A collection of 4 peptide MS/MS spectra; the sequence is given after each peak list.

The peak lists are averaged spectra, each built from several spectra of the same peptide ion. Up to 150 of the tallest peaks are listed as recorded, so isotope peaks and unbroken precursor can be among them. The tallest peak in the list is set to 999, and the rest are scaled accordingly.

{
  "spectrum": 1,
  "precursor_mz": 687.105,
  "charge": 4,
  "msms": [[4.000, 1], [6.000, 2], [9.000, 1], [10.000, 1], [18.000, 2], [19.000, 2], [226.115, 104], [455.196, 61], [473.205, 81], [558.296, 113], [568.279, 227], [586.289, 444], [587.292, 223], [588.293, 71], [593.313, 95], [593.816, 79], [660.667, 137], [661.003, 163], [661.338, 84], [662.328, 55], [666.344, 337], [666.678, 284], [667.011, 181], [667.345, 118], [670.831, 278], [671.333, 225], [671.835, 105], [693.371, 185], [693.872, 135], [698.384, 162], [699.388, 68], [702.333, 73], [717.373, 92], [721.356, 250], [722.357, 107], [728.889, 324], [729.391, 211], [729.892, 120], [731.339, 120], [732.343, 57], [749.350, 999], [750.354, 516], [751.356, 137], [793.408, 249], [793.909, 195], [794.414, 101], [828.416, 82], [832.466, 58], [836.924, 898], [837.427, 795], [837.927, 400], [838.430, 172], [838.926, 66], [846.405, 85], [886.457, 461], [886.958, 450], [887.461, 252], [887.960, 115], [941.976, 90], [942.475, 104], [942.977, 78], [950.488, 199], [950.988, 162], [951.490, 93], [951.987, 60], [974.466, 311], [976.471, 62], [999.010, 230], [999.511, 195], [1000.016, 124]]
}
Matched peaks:
internal PQ: 226.115
b4-H2O: 455.196
b4: 473.205
a5: 558.296
b5-H2O: 568.279
b5: 586.289
b5 M+1: 587.292
b5 M+2: 588.293
y9++: 593.313
y9++ M+1: 593.816
y17+++: 666.344
y17+++ M+1: 666.678
y17+++ M+2: 667.011
y17+++ M+3: 667.345
y11++: 693.371
y11++ M+1: 693.872
a6: 721.356
a6 M+1: 722.357
y12++: 728.889
y12++ M+1: 729.391
y12++ M+2: 729.892
b13++: 731.339
b6: 749.350
b6 M+1: 750.354
b6 M+2: 751.356
y13++: 793.408
y13++ M+1: 793.909
y13++ M+2: 794.414
y14++: 836.924
y14++ M+1: 837.427
y14++ M+2: 837.927
y14++ M+3: 838.430
b7: 846.405
y15++: 886.457
y15++ M+1: 886.958
y15++ M+2: 887.461
y15++ M+3: 887.960
y16-NH3++: 941.976
y16-NH3++ M+1: 942.475
y16-NH3++ M+2: 942.977
y16++: 950.488
y16++ M+1: 950.988
y16++ M+2: 951.490
y16++ M+3: 951.987
b8: 974.466
y17++: 999.010
y17++ M+1: 999.511
y17++ M+2: 1000.016
Putative peptide: HFTSLYPQVSEATVTIVERPWER (almost certain)

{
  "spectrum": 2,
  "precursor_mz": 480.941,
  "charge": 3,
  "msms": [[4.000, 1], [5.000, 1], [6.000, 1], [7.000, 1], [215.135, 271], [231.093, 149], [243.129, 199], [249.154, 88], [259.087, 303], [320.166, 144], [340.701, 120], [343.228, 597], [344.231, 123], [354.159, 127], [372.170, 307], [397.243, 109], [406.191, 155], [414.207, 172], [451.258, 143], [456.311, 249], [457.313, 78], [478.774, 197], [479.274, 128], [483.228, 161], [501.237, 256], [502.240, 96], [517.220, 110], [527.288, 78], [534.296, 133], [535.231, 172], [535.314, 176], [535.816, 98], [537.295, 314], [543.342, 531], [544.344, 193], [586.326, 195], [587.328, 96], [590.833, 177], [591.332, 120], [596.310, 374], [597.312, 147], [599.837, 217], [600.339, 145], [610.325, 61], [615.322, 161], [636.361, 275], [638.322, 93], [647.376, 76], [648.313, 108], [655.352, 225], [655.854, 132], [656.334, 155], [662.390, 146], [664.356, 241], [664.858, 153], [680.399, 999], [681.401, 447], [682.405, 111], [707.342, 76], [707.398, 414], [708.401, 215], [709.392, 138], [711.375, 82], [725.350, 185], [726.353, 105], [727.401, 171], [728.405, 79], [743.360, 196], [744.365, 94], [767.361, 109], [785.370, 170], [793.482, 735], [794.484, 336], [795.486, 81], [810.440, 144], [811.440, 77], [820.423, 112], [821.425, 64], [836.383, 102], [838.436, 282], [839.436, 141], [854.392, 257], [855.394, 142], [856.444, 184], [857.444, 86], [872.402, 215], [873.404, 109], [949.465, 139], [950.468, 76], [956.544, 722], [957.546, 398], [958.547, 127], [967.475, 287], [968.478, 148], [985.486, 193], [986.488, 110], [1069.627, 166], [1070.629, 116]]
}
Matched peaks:
a2: 215.135
internal EE-CO: 231.093
b2: 243.129
internal EE: 259.087
y6++: 340.701
y3: 343.228
y3 M+1: 344.231
b3-H2O: 354.159
b3: 372.170
y7++: 397.243
internal EIY: 406.191
internal YLH: 414.207
internal LHSL: 451.258
y4: 456.311
y4 M+1: 457.313
y8++: 478.774
y8++ M+1: 479.274
internal YLHS: 501.237
internal YLHS M+1: 502.240
internal IYLH: 527.288
internal EEIY: 535.231
y9++: 535.314
y9++ M+1: 535.816
y5: 543.342
y5 M+1: 544.344
y10-H2O++: 590.833
y10-H2O++ M+1: 591.332
y10++: 599.837
y10++ M+1: 600.339
b5: 648.313
y11-H2O++: 655.352
y11-H2O++ M+1: 655.854
y6-H2O: 662.390
y11++: 664.356
y11++ M+1: 664.858
y6: 680.399
y6 M+1: 681.401
y6 M+2: 682.405
y7: 793.482
y7 M+1: 794.484
y7 M+2: 795.486
y8: 956.544
y8 M+1: 957.546
y8 M+2: 958.547
b8-H2O: 967.475
b8-H2O M+1: 968.478
b8: 985.486
b8 M+1: 986.488
y9: 1069.627
y9 M+1: 1070.629
Putative peptide: IEEIYLHSLPVK (almost certain)

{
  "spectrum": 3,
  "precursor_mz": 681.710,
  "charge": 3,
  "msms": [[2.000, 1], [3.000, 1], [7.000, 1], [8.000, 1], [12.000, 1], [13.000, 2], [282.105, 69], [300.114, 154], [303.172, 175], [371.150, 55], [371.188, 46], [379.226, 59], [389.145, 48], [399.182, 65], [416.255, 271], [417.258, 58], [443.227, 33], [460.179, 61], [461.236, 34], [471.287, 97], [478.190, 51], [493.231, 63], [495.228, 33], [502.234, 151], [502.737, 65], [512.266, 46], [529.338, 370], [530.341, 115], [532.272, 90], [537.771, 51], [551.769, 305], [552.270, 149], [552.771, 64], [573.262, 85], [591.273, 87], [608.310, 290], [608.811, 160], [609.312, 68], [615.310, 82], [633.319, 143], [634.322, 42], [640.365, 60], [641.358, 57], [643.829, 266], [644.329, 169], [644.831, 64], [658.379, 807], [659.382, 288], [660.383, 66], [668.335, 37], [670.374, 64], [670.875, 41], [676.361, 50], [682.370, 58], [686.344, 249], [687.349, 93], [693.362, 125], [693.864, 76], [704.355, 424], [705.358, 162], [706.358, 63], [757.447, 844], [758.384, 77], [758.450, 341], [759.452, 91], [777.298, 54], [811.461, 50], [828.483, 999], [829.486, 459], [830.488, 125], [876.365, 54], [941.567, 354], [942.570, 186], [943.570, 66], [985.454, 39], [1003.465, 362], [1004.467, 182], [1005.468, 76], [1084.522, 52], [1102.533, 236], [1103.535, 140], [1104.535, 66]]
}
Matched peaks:
internal PSD-H2O: 282.105
internal PSD: 300.114
y2: 303.172
internal APSD: 371.150
y6++: 379.226
internal PSDV: 399.182
y3: 416.255
y3 M+1: 417.258
b4-H2O: 443.227
b4: 461.236
y8++: 471.287
internal PSDVL: 512.266
y4: 529.338
y4 M+1: 530.341
b5: 532.272
b6-H2O: 615.310
b6: 633.319
b6 M+1: 634.322
y5-H2O: 640.365
y5-NH3: 641.358
y5: 658.379
y5 M+1: 659.382
y5 M+2: 660.383
y12++: 670.374
y12++ M+1: 670.875
a7: 676.361
b7-H2O: 686.344
b7-H2O M+1: 687.349
b7: 704.355
b7 M+1: 705.358
b7 M+2: 706.358
y6: 757.447
y6 M+1: 758.450
y6 M+2: 759.452
y7-NH3: 811.461
y7: 828.483
y7 M+1: 829.486
y7 M+2: 830.488
y8: 941.567
y8 M+1: 942.570
y8 M+2: 943.570
b10-H2O: 985.454
b10: 1003.465
b10 M+1: 1004.467
b10 M+2: 1005.468
b11-H2O: 1084.522
b11: 1102.533
b11 M+1: 1103.535
b11 M+2: 1104.535
Putative peptide: IISM[+15.9949]ATAPSDVLAVELLQR (almost certain)

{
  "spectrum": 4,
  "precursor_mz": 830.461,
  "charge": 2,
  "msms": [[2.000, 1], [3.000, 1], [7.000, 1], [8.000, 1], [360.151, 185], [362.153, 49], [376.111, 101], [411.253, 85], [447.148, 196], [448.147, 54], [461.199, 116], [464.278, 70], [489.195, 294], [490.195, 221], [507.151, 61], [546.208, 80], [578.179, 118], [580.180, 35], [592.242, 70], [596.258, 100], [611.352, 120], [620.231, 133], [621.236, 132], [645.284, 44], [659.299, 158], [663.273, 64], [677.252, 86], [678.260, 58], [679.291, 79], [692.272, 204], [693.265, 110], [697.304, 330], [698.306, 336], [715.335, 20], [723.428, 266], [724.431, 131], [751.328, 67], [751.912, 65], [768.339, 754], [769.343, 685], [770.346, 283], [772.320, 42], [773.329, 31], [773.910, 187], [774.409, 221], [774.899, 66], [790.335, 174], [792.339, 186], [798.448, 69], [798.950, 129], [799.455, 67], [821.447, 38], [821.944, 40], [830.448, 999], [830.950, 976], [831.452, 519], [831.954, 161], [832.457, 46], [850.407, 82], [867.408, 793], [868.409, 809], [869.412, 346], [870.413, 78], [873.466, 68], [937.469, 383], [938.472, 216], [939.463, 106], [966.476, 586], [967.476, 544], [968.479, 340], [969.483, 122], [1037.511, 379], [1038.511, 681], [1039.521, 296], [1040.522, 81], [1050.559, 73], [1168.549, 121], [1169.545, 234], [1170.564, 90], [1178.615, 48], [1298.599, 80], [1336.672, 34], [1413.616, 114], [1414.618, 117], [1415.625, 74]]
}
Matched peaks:
b4: 411.253
b5-H2O: 464.278
b7: 723.428
b7 M+1: 724.431
y14++: 773.910
y14++ M+1: 774.409
y14++ M+2: 774.899
p-CH4SO++: 798.448
p-CH4SO++ M+1: 798.950
p-CH4SO++ M+2: 799.455
p-H2O++: 821.447
p-H2O++ M+1: 821.944
p++: 830.448
p++ M+1: 830.950
p++ M+2: 831.452
p++ M+3: 831.954
y8-CH4SO: 873.466
y8: 937.469
y8 M+1: 938.472
y8 M+2: 939.463
y9: 1050.559
y10: 1178.615
y12: 1336.672
Putative peptide: IPLSAQLPGNM[+15.9949]VYIK (highly likely)

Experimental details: Species sampled: Zea mays. Fragment ions were generated by CID.